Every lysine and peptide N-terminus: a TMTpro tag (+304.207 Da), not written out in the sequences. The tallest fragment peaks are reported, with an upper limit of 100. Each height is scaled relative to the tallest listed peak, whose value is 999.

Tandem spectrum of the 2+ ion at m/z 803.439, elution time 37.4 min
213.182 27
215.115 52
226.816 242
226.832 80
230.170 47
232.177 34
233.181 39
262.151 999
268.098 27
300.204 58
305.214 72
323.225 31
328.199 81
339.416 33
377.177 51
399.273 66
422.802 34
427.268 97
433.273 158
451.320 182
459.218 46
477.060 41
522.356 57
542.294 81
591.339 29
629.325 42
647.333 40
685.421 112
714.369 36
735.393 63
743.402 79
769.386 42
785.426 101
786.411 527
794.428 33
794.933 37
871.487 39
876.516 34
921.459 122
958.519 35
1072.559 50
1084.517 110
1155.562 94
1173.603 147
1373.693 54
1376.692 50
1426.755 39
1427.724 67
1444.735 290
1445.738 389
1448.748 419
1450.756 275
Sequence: QTGGSGQ(+0.98)YAK, probability 98%
Modified residues: deamidation on Q7
Molecular formula: C57[13C]14H114N14[15N]4O23
Theoretical neutral mass: 1604.8655 Da
Cleavages seen: 8 of 9
Source protein: Elongation factor G 2 (fusA2, Q6MP77)
Measured neutral mass: 1604.863 Da
Order not fixed by the main ion series: G6-Q7
Matched peaks:
305.21: intact tag
433.27: b1
451.32: y1
522.36: y2
591.34: b3
685.42: y3
735.39: b5
794.43: parent-H2O 2+
794.93: parent-NH3 2+
871.49: y5
921.46: b7
958.52: y6
1072.56: y8
1084.52: b8
1155.56: b9
1173.60: y9

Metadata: For digestion, trypsin was used. What were the spectra measured on? Orbitrap Fusion Lumos.